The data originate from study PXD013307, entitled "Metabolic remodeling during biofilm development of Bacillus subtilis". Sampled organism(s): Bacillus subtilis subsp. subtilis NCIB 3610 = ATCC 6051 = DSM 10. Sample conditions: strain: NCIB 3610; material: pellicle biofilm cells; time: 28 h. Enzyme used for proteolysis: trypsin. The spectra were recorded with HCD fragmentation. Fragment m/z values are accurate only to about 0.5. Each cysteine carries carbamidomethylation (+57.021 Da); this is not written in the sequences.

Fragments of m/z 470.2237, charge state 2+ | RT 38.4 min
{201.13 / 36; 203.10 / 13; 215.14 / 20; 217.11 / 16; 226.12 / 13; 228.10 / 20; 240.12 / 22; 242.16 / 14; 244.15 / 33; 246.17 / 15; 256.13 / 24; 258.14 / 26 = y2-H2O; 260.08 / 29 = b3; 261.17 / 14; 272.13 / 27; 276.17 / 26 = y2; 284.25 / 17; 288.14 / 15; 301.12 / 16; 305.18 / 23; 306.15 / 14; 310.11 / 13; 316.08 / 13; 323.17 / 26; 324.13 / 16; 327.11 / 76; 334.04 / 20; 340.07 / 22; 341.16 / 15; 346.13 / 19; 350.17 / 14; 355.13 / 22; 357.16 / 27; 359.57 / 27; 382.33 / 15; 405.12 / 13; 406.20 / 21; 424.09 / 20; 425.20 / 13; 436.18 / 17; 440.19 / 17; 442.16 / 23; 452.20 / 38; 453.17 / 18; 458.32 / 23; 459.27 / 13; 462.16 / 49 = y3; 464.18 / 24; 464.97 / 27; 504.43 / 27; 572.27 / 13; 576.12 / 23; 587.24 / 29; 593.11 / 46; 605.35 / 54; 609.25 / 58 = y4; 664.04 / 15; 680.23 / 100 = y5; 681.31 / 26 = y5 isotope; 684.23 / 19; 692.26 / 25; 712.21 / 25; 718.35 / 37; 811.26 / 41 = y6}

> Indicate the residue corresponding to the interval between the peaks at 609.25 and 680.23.
The gap amounts to 70.98; the matching residue is alanine (A) at residue mass 71.04.

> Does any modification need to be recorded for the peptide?
No, none.

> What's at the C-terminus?
It is lysine (K).

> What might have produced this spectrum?
1. GAMAFWEK: high, 99%

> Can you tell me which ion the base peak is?
The identity of the m/z 680.23 peak is y5: the last 5 residues (AFWEK), charge 1+.

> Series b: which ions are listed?
b3.

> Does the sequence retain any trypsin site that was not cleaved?
There are none.